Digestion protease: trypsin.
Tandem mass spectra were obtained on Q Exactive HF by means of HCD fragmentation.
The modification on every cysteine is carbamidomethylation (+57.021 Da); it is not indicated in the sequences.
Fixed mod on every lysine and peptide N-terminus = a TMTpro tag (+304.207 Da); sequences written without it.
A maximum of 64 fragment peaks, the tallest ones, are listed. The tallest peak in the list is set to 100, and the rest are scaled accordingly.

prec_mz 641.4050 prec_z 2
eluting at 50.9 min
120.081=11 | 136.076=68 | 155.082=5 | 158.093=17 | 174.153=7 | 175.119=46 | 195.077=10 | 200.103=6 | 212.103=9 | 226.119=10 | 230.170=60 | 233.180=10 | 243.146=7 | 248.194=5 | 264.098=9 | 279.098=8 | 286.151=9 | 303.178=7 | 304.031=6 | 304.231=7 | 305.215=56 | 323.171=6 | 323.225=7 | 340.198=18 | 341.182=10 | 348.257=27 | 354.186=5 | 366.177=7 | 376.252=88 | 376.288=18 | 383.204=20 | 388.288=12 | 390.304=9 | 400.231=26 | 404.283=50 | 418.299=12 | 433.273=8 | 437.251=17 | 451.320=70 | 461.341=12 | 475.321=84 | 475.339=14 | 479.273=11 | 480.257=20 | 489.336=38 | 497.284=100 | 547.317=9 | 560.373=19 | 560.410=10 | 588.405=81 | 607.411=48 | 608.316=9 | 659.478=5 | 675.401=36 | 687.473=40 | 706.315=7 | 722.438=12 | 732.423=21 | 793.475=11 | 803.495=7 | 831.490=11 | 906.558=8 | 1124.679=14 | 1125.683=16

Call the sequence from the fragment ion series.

Converting the precursor at m/z 641.4050 (2+) to neutral mass gives 1280.795 Da.

y ions, from the C-terminus, starting at water plus a proton (19.018):
y1 451.320: +432.302 = K(+304.21)
y ion 607.411: +156.091 = maybe R, or G + V; order not shown
y ion 722.438: +115.027 = D
y ion 793.475: +71.037 = A
y ion 906.558: +113.083 = L/I
From: last y ion; to: whole peptide (MH+); difference: 375.24 = A with the terminal +304.21

b series, N-terminal end first, starting from the mass of a proton (1.007):
b1 376.252: +375.245 = A with the terminal +304.21
b2 489.336: +113.084 = L/I
b3 560.373: +71.037 = A
b4 675.401: +115.028 = D
b5 732.423: +57.022 = G
b6 831.490: +99.067 = V
Last b ion to whole peptide (MH+, less water): 432.30 = K(+304.21)

The spectrum matches AIADGVK, whose calculated mass is 1280.795 Da. Telling L from I takes more than these masses.

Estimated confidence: confident, 99%
Peak annotations: 451.320 is y1, 607.411 is y3, 722.438 is y4, 793.475 is y5, 906.558 is y6, 376.252 is b1, 489.336 is b2, 560.373 is b3, 675.401 is b4, 732.423 is b5, 831.490 is b6, 348.257 is a1, 461.341 is a2, 803.495 is a6, 305.215 is whole tag